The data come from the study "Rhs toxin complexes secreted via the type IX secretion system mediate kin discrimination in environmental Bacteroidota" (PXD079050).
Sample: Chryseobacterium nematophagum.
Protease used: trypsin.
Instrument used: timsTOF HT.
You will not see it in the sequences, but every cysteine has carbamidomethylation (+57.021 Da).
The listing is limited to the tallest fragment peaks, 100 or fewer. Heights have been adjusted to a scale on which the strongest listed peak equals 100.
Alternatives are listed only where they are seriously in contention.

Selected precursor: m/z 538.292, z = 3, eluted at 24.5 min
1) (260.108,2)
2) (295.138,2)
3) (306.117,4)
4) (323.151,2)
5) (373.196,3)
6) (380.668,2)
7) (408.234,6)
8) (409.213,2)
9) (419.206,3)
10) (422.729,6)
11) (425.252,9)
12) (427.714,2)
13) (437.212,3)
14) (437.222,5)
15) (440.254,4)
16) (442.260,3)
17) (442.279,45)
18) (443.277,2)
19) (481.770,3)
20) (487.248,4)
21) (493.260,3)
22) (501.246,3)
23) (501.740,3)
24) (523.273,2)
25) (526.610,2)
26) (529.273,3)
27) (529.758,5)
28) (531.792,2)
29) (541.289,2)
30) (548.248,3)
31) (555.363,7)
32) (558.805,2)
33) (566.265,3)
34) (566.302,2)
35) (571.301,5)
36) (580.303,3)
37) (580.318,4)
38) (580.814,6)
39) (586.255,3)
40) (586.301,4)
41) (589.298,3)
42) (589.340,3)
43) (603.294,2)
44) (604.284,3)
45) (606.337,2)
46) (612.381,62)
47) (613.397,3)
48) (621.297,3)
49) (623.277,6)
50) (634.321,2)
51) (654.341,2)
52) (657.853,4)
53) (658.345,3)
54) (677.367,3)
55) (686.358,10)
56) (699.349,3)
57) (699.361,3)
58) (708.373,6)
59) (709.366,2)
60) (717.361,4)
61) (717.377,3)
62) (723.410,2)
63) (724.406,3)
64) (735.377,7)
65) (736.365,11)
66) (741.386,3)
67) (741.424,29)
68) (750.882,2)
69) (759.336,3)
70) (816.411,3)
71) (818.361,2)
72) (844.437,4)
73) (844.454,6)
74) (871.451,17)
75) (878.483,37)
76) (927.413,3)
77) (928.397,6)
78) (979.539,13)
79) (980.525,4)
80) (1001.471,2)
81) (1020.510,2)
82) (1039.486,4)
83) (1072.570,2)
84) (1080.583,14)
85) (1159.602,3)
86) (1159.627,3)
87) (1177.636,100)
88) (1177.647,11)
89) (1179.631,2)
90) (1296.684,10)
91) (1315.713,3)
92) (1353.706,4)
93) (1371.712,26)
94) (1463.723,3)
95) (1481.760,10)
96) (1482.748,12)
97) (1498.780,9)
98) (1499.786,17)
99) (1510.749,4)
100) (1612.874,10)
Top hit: LQGHPTTHEGLPGIR [0.99]
Formula: C70H113N23O21 | Calculated mass: 1611.8481 Da | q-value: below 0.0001
Explained peaks: 419.206 b4-NH3; 425.252 y4-NH3; 427.714 b8-H2O 2+; 442.279 y4; 501.246 b9 2+; 529.758 b10 2+; 531.792 y10-H2O 2+; 555.363 y5; 580.318 y11-H2O 2+; 580.814 y11-NH3 2+; 586.301 b11 2+; 606.337 a6; 612.381 y6; 623.277 internal PTTHEG; 634.321 b6; 654.341 b13-H2O 2+; 657.853 y12 2+; 677.367 y13-H2O 2+; 686.358 y13 2+; 717.361 b7-H2O; 723.410 y7-H2O; 724.406 y7-NH3; 735.377 b7; 741.386 y14-H2O 2+; 741.424 y7; 878.483 y8; 979.539 y9; 1001.471 b9; 1080.583 y10; 1159.627 y11-H2O; 1177.636 y11; 1296.684 y12-H2O; 1353.706 y13-H2O; 1371.712 y13; 1481.760 y14-H2O; 1482.748 y14-NH3; 1499.786 y14